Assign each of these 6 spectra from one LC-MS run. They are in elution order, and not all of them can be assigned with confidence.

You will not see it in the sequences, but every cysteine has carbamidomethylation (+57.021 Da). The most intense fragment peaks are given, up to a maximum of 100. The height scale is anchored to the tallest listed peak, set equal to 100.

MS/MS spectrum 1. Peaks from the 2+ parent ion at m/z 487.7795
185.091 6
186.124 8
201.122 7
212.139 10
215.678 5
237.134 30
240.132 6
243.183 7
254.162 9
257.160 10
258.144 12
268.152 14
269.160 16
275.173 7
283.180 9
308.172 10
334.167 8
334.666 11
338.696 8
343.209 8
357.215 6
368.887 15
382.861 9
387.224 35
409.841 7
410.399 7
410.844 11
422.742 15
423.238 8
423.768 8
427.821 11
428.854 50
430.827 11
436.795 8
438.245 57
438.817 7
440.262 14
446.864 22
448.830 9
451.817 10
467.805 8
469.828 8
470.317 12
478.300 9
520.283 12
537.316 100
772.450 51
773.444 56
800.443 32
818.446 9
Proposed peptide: [Acetyl]-AAPRPPPAR (medium)
Annotated peaks: y5 (537.316); b4 (438.245); y7-NH3 (773.444); a8 (772.450); y7-NH3 2+ (387.224); b8 (800.443); y5 2+ (269.160); y8-NH3 2+ (422.742); b5 2+ (268.152); y4 (440.262); y5-NH3 (520.283); internal PR (254.162); y3 (343.209); y6-NH3 2+ (338.696); y4-NH3 (423.238); b2 (185.091)

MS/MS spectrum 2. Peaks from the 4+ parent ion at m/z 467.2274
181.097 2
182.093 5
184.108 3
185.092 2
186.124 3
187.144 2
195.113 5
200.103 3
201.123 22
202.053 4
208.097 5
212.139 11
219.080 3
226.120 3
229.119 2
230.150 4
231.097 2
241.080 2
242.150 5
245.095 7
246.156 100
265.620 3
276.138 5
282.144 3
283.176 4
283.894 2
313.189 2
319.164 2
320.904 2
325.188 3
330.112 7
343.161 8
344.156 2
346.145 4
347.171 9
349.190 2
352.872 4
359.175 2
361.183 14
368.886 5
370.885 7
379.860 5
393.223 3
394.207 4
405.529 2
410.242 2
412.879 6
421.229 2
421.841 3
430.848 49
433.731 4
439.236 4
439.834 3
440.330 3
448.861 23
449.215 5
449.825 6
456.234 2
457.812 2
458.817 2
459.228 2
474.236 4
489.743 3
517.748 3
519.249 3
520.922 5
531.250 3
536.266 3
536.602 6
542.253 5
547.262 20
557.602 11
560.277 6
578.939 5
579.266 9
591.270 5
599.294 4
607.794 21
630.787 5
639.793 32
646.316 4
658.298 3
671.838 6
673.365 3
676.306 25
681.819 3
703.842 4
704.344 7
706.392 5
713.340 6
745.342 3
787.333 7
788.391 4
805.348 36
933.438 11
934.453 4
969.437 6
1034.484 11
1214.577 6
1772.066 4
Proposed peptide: IQAM[Oxidation]KPM[Oxidation]TKEEWDAR (high)
Calculated monoisotopic mass: 1864.8812 Da; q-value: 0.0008
Annotated peaks: y2 (246.156); y6 (805.348); y10 2+ (639.793); y5 (676.306); y10-CH4SO 2+ (607.794); y4 (547.262); y3 (361.183); y8 (1034.484); internal TK-H2O (212.139); y6-H2O (787.333); internal PM[Oxidation] (245.095); y10-CH4SO (1214.577); y11-CH4SO 2+ (671.838); internal M[Oxidation]K (276.138); b2 (242.150); y10-H2O 2+ (630.787); y13 3+ (542.253); y9 2+ (591.270); internal TK (230.150); internal KPM[Oxidation]T (474.236); y11 2+ (703.842); internal PM[Oxidation]T (346.145); internal AM[Oxidation] (219.080); internal QA (200.103); y8 2+ (517.748); y4-NH3 2+ (265.620); y5-H2O (658.298); b3 (313.189); y3-NH3 (344.156); y3 2+ (181.097)

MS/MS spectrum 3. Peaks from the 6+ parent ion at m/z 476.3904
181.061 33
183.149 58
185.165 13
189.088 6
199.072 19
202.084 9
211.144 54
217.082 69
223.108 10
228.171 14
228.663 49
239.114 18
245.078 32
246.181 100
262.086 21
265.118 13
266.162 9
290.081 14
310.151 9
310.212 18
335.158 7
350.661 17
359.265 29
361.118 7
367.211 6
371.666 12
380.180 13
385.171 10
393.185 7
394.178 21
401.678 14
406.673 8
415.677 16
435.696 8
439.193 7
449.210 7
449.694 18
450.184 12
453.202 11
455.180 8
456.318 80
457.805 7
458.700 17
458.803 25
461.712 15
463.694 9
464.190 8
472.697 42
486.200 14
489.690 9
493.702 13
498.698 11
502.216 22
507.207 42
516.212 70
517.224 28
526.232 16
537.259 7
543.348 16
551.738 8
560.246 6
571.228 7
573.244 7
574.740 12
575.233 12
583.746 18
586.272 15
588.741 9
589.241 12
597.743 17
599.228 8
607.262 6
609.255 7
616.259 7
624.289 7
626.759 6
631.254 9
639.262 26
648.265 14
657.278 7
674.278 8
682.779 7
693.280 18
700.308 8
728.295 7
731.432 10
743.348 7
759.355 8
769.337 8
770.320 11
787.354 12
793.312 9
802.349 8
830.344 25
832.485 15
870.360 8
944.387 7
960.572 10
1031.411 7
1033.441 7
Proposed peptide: DEYERHNSYTCEATHKTSTSPIVK (high)
Calculated monoisotopic mass: 2852.3035 Da; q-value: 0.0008
Annotated peaks: y2 (246.181); y4 (456.318); b8 2+ (516.212); a2 (217.082); internal PI-CO (183.149); internal PI (211.144); y4 2+ (228.663); b7 2+ (472.697); b8-H2O 2+ (507.207); b2 (245.078); y3 (359.265); b10-H2O 2+ (639.262); b6 (830.344); internal TC (262.086); b5 (693.280); internal PIV (310.212); internal TH (239.114); b9 2+ (597.743); b6 2+ (415.677); y5 (543.348); y8 (832.485); internal YERH (586.272); y2-H2O (228.171); b10 2+ (648.265); internal CE (290.081); internal YT (265.118); b9-H2O 2+ iso1 (589.241); y9 (960.572); y7 (731.432); b9-H2O 2+ (588.741); internal NS (202.084); internal HK (266.162); internal ATH (310.151); b7-H2O 2+ (463.694); a6 (802.349); b7-NH3 2+ (464.190); b6-H2O 2+ (406.673); b7 (944.387); internal CEA (361.118); b8 (1031.411); internal EATH (439.193); internal THK (367.211); internal TS (189.088)

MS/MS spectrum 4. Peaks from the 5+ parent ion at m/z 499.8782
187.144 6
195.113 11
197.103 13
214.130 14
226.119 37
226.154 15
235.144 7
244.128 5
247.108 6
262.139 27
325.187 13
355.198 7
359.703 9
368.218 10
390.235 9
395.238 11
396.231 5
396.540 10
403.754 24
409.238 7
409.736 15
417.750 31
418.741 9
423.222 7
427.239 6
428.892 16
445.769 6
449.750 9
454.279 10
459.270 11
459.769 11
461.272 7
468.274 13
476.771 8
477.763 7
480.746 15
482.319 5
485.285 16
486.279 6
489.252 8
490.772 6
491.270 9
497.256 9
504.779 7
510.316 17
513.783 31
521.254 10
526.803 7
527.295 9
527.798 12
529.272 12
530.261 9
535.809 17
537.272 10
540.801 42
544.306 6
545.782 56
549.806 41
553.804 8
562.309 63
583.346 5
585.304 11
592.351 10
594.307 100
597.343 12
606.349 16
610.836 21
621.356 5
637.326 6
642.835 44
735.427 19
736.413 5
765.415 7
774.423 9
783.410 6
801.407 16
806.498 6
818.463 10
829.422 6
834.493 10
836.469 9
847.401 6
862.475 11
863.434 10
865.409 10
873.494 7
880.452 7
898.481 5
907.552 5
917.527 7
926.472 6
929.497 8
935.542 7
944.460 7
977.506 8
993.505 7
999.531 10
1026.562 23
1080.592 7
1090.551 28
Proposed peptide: GRPKAPQVYTIPPPKEQM[Oxidation]AKDK (fairly high) / GRPKAPQVTYIPPPKEQM[Oxidation]AKDK (very low)
The peaks leave doubt about the order of one residue pair.
Calculated monoisotopic mass: 2494.3366 Da; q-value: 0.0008
Annotated peaks (top candidate): y10 2+ (594.307); y10-CH4SO 2+ (562.309); y9 2+ (545.782); y11 2+ (642.835); b10-H2O 2+ (540.801); b10 2+ (549.806); internal PQ (226.119); b8 2+ (417.750); y9-CH4SO 2+ (513.783); y9 (1090.551); y2 (262.139); y9-CH4SO (1026.562); y11-CH4SO 2+ (610.836); b7 (735.427); b5 (510.316); y7-CH4SO (801.407); y11 3+ (428.892); b11 2+ (606.349); internal PK (226.154); b2 (214.130); b2-NH3 (197.103); internal PQV (325.187); b11-H2O 2+ (597.343); internal PP (195.113); y10-H2O 2+ (585.304); y10 3+ (396.540); y7 (865.409); b7 2+ (368.218); b8 (834.493); y9-NH3 2+ (537.272); y8 2+ (497.256); b7-NH3 2+ (359.703); y3 (390.235); y8 (993.505); b10-H2O (1080.592); b8-NH3 2+ (409.238); y4 (461.272); internal PKE (355.198); b9-NH3 2+ (490.772); y7-H2O (847.401); y5-CH4SO (544.306); a8 (806.498); y2-H2O (244.128); a5 (482.319)

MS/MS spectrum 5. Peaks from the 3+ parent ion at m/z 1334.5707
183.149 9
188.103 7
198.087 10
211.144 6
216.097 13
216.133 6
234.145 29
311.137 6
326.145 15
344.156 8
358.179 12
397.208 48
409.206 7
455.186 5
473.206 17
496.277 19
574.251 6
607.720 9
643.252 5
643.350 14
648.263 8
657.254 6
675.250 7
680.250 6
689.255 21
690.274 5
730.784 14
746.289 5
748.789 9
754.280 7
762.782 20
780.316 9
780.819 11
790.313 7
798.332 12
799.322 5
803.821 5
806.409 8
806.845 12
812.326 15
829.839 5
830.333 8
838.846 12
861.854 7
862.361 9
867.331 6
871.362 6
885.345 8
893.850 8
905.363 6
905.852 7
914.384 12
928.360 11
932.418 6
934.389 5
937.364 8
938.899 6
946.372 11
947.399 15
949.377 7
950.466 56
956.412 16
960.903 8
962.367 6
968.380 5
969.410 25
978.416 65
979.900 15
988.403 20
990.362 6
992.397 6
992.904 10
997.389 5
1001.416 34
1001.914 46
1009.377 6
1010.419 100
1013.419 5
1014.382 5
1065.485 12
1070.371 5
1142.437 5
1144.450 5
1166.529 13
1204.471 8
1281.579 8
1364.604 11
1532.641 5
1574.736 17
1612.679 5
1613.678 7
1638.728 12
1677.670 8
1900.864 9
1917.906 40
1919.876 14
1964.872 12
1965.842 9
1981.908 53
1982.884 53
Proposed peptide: not identified

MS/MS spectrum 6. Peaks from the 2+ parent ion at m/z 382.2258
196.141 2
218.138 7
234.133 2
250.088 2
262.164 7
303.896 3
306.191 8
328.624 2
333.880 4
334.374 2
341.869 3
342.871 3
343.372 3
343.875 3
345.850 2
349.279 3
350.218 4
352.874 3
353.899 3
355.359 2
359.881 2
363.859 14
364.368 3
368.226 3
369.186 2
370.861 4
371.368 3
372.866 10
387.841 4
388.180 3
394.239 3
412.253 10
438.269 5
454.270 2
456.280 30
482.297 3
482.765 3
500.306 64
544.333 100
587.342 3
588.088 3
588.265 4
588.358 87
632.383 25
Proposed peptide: no peptide assigned

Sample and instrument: Organism: Homo sapiens. The study asks which proteins interact with endogenous CDIN1, a protein mutated in congenital dyserythropoietic anaemia type I, in an erythroid cell line. It also characterises the CDIN1–Codanin-1 complex as an RNA nuclease. Affinity purification mass spectrometry used HUDEP-2 cells with endogenously 3xFLAG-tagged CDIN1, compared against untagged wild-type cells. Proteins were cut into peptides with trypsin. Spectra were recorded on Q Exactive using HCD fragmentation.